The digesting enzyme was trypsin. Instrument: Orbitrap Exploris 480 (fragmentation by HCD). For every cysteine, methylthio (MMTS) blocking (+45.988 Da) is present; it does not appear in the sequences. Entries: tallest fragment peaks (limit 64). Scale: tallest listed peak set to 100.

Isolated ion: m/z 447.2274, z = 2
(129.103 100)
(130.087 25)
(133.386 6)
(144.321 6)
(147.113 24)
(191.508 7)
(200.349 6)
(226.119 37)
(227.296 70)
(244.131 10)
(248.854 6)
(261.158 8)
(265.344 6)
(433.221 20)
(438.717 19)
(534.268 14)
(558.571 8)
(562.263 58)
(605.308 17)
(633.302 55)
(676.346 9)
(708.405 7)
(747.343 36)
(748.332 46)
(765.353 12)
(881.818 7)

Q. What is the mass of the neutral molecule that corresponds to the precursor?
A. The expression (m/z − 1.00728) × 2 evaluates to 892.440 Da.

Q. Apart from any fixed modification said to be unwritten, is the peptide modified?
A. Nope.

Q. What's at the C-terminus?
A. Lysine, i.e. K.

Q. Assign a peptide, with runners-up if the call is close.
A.
1. RFEEANK [fairly confident]

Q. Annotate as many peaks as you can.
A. 129.103 = y1-H2O | 562.263 = b4 | 633.302 = b5 | 747.343 = b6 | 130.087 = y1-NH3 | 147.113 = y1 | 433.221 = b3 | 438.717 = parent-NH3 2+ | 605.308 = a5 | 534.268 = a4 | 244.131 = y2-NH3 | 261.158 = y2